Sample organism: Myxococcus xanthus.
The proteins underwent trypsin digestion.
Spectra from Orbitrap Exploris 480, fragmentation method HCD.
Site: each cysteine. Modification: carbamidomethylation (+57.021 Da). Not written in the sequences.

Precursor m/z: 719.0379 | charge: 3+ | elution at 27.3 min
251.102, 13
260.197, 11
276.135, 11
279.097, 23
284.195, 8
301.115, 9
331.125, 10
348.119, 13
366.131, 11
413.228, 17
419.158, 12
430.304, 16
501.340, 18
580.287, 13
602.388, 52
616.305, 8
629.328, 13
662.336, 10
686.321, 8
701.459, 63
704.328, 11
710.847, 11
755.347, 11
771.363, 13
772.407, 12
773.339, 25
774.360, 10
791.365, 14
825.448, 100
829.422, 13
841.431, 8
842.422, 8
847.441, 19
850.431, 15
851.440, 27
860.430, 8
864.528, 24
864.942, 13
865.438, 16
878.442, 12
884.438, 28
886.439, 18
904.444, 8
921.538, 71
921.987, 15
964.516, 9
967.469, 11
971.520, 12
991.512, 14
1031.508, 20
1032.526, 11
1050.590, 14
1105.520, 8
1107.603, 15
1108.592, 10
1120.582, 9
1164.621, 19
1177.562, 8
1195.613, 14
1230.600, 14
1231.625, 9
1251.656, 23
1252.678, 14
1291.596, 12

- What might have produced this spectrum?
  VLAM[Oxidation]DGTSISGGEGYVTAGLLK [firm]

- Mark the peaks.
  y2 = 260.20, b3 = 284.20, internal GGEG = 301.12, internal SGGE = 331.13, b4-H2O = 413.23, y4 = 430.30, y5 = 501.34, y6 = 602.39, b7-H2O = 686.32, y7 = 701.46, b7 = 704.33, b8-H2O = 773.34, b8 = 791.37, y8 = 864.53, b9-H2O = 886.44, b9 = 904.44, y9 = 921.54, y10 = 1050.59, b12 = 1105.52, y11 = 1107.60, y12 = 1164.62, y13 = 1251.66, b14 = 1291.60

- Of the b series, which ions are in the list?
  b3, b7, b8, b9, b12 and b14.

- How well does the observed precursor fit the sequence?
  By calculation the m/z is 719.0366, which means an error of +1.9 ppm.

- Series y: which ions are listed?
  y2, y4, y5, y6, y7, y8, y9, y10, y11, y12 and y13.

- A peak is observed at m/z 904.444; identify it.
  The signal at m/z 904.444 corresponds to b9, namely the first 9 residues (VLAMDGTSI), charge 1+.